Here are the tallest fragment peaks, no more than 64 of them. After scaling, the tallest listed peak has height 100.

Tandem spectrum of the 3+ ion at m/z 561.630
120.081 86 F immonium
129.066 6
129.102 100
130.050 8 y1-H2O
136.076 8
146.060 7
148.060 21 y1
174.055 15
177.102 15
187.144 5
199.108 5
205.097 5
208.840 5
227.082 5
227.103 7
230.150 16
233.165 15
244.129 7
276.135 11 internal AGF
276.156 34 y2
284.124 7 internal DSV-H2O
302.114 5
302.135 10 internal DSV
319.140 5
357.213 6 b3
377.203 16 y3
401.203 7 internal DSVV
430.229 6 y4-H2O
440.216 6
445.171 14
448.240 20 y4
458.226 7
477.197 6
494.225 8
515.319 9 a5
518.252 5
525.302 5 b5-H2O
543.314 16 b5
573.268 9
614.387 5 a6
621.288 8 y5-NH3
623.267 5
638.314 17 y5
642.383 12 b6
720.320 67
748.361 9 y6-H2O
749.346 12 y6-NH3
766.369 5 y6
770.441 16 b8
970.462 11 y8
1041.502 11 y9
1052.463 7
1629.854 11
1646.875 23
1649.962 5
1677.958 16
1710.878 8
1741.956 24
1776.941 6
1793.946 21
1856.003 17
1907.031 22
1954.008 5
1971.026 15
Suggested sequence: IKDSVVAGFQW[Trp->Kynurenin]ATKE (confidence 0.90)
Mods: oxidation to kynurenine on W11
Chemical formula: C76H119N19O24
Bond coverage: 11 of 14
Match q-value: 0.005
Taxon: Homo sapiens

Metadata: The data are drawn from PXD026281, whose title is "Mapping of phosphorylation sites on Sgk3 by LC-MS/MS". This sample is of Homo sapiens origin. Sample details: strain: HEK 293T cells (expression host); material: purified recombinant Sgk3 protein; extract: GluC digest. The enzyme used for digestion was Glu-C. The instrument in this experiment was Q Exactive. Multiply charged fragments may be listed at their singly charged m/z, since the data were charge-deconvoluted.